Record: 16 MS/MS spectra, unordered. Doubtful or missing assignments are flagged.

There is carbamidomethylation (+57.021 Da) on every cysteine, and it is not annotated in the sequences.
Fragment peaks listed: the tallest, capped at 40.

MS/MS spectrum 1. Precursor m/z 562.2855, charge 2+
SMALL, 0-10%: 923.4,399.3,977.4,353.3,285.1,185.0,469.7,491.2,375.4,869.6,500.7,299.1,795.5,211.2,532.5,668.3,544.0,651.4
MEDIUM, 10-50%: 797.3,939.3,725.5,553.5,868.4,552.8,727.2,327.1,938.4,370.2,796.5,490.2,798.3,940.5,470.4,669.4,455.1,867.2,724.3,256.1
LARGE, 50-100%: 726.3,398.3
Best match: ALAAAGYDVEK(ox)
Estimated confidence: 0.98
Competing matches: none in contention
Calculated mass: 1122.5557 Da; Bonds covered: 5 of 10; Observed mass: 1122.556 Da
Ion assignments:
  669.4 y5
  726.3 y6
  797.3 y7
  868.4 y8
  939.3 y9
  470.4 y9²⁺
  185.0 b2
  256.1 b3
  327.1 b4
  398.3 b5
  455.1 b6
  651.4 y5-H2O
  299.1 a4
  370.2 a5
  553.5 parent-H2O²⁺
  727.2 y6+i
  798.3 y7+i
  869.6 y8+i
  940.5 y9+i

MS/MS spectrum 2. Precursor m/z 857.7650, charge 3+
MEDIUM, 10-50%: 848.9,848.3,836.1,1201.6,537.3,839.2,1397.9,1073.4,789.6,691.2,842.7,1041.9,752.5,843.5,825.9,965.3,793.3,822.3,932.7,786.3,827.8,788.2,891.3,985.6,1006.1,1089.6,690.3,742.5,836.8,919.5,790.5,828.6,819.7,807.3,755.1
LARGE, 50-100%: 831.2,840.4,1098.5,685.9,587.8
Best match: not identified
Observed mass: 2570.273 Da

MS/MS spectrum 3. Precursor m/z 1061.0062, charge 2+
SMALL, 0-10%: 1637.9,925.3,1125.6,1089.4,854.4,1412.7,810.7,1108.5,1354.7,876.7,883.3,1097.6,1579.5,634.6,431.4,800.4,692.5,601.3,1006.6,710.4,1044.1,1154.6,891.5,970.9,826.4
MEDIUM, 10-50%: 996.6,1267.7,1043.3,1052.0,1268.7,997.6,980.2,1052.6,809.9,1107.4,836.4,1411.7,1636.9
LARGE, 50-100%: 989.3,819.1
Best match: GSPGADGP(ox)AGAP(ox)GTP(ox)GPQGIAGQR
Estimated confidence: 0.90
Competing matches: none in contention
Calculated mass: 2119.9883 Da; Bonds covered: 8 of 23; Observed mass: 2119.998 Da
Ion assignments:
  431.4 y4
  601.3 y6
  996.6 y10
  1154.6 y12
  1267.7 y13
  634.6 y13²⁺
  1636.9 y18
  819.1 y18²⁺
  876.7 y19²⁺
  989.3 y22²⁺
  854.4 b11
  1125.6 b14
  809.9 y18-H2O²⁺
  980.2 y22-H2O²⁺
  836.4 b11-H2O
  1006.6 b13-H2O
  1107.4 b14-H2O
  1052.0 parent-H2O²⁺
  997.6 y10+i
  1108.5 b14-H2O+i
  1268.7 y13+i
  1637.9 y18+i

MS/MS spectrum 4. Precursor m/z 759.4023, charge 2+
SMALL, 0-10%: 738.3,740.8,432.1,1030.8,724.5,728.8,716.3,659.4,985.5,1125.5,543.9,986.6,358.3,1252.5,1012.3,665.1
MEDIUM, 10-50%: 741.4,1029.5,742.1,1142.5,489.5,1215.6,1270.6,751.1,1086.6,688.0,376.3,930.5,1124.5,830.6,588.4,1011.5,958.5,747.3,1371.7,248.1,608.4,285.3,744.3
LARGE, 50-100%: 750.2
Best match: unassigned
Observed mass: 1516.790 Da

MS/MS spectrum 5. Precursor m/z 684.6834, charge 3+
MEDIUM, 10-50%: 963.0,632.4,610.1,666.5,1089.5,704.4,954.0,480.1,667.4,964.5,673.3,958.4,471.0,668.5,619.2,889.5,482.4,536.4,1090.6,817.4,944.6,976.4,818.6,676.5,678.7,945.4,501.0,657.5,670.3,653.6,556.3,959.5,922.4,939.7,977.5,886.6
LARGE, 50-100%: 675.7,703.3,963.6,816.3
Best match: no peptide assigned
Observed mass: 2051.028 Da

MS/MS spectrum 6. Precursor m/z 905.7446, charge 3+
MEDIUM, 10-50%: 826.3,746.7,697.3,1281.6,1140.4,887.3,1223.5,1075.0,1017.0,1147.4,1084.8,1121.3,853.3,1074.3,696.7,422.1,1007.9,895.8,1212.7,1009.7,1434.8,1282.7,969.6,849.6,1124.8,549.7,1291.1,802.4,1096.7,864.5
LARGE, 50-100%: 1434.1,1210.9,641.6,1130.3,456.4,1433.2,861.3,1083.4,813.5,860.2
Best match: unknown
Observed mass: 2714.212 Da

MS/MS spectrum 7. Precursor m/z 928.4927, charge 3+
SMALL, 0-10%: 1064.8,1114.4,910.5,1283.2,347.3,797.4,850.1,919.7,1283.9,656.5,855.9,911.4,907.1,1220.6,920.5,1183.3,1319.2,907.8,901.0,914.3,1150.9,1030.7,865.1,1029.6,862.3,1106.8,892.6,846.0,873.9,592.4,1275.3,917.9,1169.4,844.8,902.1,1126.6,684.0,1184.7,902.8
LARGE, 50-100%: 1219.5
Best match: none found
Observed mass: 2782.456 Da

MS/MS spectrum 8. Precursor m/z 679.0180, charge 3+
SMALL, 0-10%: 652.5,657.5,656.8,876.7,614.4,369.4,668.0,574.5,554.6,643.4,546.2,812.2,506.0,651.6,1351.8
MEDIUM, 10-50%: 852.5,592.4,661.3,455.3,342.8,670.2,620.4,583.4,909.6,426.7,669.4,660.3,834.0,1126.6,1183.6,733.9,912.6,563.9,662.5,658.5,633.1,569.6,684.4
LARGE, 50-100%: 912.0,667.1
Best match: IVAERPGTNSTGPAPM(ox)APPR
Estimated confidence: 0.75
Competing matches: IVAERPGTNSTGPAP(ox)MAPPR (0.15); IVAERPGTNSTGP(ox)APMAPPR (0.05)
Observed mass: 2034.032 Da
Ion assignments (top candidate):
  369.4 y3
  684.4 y6
  342.8 y6²⁺
  852.5 y8
  426.7 y8²⁺
  909.6 y9
  455.3 y9²⁺
  506.0 y10²⁺
  656.8 y13²⁺
  733.9 y15²⁺
  812.2 y16²⁺
  876.7 y17²⁺
  912.0 y18²⁺
  1126.6 b11
  563.9 b11²⁺
  1183.6 b12
  592.4 b12²⁺
  1351.8 b14
  834.0 b17²⁺
  583.4 b12-H2O²⁺

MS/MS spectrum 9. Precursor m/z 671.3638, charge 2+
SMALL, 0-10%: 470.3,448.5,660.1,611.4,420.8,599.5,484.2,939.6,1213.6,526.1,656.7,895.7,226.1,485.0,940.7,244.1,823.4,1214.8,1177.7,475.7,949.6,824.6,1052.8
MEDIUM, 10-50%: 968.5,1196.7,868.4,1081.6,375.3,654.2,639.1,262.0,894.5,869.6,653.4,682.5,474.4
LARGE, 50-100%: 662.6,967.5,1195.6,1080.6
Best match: K(ox)VMHLQDVEVK
Estimated confidence: 0.99
Competing matches: none in contention
Calculated mass: 1340.7122 Da; Bonds covered: 5 of 10; Observed mass: 1340.713 Da
Ion assignments:
  474.4 y4
  967.5 y8
  599.5 y10²⁺
  244.1 b2
  868.4 b7
  1195.6 b10
  226.1 b2-H2O
  1177.7 b10-H2O
  939.6 a8
  375.3 y3 or b3
  662.6 parent-H2O²⁺
  869.6 b7+i
  968.5 y8+i
  1196.7 b10+i

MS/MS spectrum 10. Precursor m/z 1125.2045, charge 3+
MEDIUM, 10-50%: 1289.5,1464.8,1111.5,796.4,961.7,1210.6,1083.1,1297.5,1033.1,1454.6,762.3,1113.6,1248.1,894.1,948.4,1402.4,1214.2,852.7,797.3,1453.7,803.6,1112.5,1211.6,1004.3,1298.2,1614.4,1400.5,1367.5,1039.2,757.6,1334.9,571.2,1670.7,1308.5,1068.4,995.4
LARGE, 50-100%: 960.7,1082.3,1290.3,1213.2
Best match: none found
Observed mass: 3372.592 Da

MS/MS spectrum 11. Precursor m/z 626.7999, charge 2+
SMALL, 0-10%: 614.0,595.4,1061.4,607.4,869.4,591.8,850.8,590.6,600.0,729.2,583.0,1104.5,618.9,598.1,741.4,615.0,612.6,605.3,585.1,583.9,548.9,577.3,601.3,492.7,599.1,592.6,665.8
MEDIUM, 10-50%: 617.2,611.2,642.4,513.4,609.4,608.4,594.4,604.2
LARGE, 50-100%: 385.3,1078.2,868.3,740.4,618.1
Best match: unknown
Observed mass: 1251.585 Da

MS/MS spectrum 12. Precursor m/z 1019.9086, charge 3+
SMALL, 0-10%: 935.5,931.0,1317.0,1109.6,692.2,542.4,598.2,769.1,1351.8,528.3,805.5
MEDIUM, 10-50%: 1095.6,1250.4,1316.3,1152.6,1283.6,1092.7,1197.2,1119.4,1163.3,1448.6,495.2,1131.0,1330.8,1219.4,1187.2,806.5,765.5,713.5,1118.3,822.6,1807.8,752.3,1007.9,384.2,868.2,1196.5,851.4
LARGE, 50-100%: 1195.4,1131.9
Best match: no peptide assigned
Observed mass: 3056.704 Da

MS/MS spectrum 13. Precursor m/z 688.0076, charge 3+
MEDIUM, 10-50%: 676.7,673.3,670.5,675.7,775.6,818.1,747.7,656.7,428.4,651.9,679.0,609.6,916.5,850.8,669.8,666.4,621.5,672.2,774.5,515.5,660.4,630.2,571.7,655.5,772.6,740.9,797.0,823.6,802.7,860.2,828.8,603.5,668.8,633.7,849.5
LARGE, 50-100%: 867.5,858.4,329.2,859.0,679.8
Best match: unassigned
Observed mass: 2061.001 Da

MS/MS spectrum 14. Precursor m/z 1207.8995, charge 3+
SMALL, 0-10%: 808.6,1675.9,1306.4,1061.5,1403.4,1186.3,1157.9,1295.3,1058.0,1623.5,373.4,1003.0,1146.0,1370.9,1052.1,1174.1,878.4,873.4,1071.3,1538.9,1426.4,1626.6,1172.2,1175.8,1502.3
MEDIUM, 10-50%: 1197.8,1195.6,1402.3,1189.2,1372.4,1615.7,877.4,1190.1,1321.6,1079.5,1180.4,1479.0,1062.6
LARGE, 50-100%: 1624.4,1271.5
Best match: no reliable match
Observed mass: 3620.677 Da

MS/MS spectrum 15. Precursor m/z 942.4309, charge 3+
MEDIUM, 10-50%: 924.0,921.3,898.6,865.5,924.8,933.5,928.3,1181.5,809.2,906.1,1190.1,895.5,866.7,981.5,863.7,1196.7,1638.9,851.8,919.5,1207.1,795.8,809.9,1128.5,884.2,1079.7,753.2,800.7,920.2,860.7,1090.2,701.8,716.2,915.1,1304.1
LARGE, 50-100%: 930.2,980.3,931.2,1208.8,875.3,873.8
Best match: no confident match
Observed mass: 2824.271 Da

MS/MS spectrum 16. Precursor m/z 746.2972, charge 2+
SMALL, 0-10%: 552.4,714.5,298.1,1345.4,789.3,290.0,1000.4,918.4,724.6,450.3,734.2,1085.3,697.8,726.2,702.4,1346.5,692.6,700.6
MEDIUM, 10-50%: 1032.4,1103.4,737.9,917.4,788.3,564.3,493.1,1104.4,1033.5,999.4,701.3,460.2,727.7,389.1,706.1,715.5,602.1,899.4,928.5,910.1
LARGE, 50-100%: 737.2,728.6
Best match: unidentified
Observed mass: 1490.580 Da

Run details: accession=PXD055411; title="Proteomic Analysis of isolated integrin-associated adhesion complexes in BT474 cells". Material from Homo sapiens was analysed. Mass spectrometer used: LTQ FT. Fragment m/z values are accurate only to about 0.5.